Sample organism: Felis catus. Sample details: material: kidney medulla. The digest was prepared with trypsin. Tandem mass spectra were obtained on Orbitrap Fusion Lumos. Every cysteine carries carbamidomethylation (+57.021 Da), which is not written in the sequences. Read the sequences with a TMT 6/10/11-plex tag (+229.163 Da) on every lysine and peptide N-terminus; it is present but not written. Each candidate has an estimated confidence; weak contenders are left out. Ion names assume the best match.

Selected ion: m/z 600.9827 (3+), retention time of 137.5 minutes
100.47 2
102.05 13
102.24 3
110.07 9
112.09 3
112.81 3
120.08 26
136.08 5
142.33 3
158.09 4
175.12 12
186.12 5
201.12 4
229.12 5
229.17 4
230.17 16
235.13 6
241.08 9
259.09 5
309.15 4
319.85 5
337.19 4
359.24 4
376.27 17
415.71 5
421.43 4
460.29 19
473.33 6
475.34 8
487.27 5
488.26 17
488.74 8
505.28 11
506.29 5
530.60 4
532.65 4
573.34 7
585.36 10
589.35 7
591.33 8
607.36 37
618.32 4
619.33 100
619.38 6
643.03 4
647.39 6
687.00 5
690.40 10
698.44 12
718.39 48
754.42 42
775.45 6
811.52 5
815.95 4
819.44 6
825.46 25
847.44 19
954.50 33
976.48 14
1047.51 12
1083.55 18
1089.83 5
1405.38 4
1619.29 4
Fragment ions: 102.05 (immonium E), 112.09 (immonium R-NH3), 120.08 (immonium F), 158.09 (y_1-NH3+), 175.12 (y_1+), 201.12 (internal VE-CO), 229.12 (internal VE), 230.17 (intact tag), 241.08 (internal EE-H2O), 259.09 (internal EE), 359.24 (y_3+), 460.29 (y_4+), 487.27 (b_3-H2O+), 505.28 (b_3+), 589.35 (y_5-H2O+), 591.33 (a_4+), 607.36 (y_5+), 619.33 (b_4+), 690.40 (a_5+), 718.39 (b_5+), 754.42 (y_6+), 819.44 (a_6+), 825.46 (y_7+), 847.44 (b_6+), 954.50 (y_8+), 976.48 (b_7+), 1047.51 (b_8+), 1083.55 (y_9+)
Likeliest peptide: SSTNVEEAFFTLAR, probability 99%
Modified residues: only the fixed ones
Molecular formula: C77[13C]4H126N19[15N]O26
Mass error: +0.3 ppm
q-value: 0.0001
Protein: small monomeric GTPase (RAB8A, A0ABI7YTK1)
Organism: Felis catus
Neutral mass: 1799.926 Da
Order not shown by the fragments: S1-T3, L12-A13